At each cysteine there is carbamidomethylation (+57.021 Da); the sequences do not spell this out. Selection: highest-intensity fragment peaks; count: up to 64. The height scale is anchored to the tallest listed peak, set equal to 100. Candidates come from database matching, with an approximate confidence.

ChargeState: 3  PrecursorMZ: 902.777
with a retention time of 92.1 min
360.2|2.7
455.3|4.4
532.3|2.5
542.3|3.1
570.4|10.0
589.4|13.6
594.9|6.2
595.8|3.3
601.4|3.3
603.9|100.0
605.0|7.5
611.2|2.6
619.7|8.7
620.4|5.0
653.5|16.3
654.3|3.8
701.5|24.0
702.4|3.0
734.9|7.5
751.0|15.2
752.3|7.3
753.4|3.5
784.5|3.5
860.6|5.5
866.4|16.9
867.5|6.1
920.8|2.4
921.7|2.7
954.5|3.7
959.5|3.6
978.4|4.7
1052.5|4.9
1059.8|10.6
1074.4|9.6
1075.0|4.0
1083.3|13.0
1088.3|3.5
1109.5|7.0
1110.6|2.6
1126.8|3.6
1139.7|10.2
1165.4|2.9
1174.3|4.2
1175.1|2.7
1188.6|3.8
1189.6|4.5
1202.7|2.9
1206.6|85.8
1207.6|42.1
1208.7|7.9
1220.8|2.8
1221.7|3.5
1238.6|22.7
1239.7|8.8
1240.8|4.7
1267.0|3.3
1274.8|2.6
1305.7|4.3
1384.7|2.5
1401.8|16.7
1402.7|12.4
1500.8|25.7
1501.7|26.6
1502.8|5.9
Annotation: 360.2 (y3+); 455.3 (b4+); 532.3 (y5+); 542.3 (b5+); 570.4 (b11++); 589.4 (y6+); 603.9 (y11++); 619.7 (b12++); 653.5 (y12++); 701.5 (b13++); 734.9 (y13++); 751.0 (b14++); 752.3 (y7+); 753.4 (y7+ 13C); 784.5 (y14++); 866.4 (y8+); 867.5 (y8+ 13C); 954.5 (b9+); 1052.5 (y9+); 1059.8 (b19++); 1074.4 (y20-H2O++ or y20-NH3++); 1083.3 (y20++); 1088.3 (b20++); 1109.5 (y10+); 1110.6 (y10+ 13C); 1126.8 (y21++); 1139.7 (b11+); 1188.6 (y11-H2O+); 1189.6 (y11-NH3+); 1202.7 (b23++); 1206.6 (y11+); 1207.6 (y11+ 13C); 1221.7 (b12-NH3+); 1238.6 (b12+); 1239.7 (b12+ 13C); 1305.7 (y12+); 1401.8 (b13+); 1402.7 (b13+ 13C); 1500.8 (b14+); 1501.7 (b14+ 13C)
Interpretation: IIDLSPEGENAVYVPGWNYGTAGQR
Confidence: firm
Elemental formula: C121H180N32O39 | Monoisotopic mass: 2705.3085 Da | Bonds covered: 15 of 24 | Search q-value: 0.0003 | Organism: Mesomycoplasma hyopneumoniae | Measured neutral mass: 2705.309 Da

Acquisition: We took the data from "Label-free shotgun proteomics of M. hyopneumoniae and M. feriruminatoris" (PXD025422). The study covers Mesomycoplasma hyopneumoniae 232 and Mycoplasma feriruminatoris. Recorded for this sample: strain: 232; material: cells; medium: Hayflick medium without glucose with 0.5% sodium pyruvate; time: 48 h growth. The proteins had been digested by trypsin. Fragment spectra were generated by CID and measured on LTQ Orbitrap Velos. Fragment m/z values are accurate only to about 0.5.